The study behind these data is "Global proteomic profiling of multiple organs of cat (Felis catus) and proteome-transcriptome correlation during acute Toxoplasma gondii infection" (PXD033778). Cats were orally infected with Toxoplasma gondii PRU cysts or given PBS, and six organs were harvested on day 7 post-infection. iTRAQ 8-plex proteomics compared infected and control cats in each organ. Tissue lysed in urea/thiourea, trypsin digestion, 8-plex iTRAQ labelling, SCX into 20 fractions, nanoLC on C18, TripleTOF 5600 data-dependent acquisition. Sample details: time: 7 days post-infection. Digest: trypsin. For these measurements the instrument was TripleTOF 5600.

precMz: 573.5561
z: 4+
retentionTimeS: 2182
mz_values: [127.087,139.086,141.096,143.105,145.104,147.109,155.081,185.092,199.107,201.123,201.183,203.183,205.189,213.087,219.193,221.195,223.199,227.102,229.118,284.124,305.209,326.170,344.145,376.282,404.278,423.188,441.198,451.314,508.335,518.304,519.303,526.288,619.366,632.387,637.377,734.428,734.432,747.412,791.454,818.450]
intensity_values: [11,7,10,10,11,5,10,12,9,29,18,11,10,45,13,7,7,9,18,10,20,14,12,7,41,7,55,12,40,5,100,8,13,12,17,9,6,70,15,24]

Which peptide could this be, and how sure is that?
#1 (+304.21)-VDIDAPDLDIEGPEGK(+304.21) (0.99)

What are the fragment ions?
451.314,y1 +K(+304.21)
508.335,y2 +G
637.377,y3 +E
734.432,y4 +P
791.454,y5 +G
404.278,b1 +(+304.21)-V
519.303,b2 +D
632.387,b3 +I
747.412,b4 +D
818.450,b5 +A
619.366,y3-H2O
376.282,a1
127.087,internal GP-CO
155.081,internal GP
185.092,internal PD-CO
199.107,internal PE-CO
201.123,internal DI-CO
213.087,internal PD
227.102,internal PE
229.118,internal DI
284.124,internal DAP
326.170,internal PDL
344.145,internal DID
441.198,internal PDLD
305.209,whole tag

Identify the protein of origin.
AHNAK nucleoprotein (AHNAK, A0ABI8ARF9), residues 1669 to 1684.

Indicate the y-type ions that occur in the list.
y1, y2, y3, y4 and y5.

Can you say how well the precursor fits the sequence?
The deviation from the calculated m/z of 573.5611 is -8.8 ppm.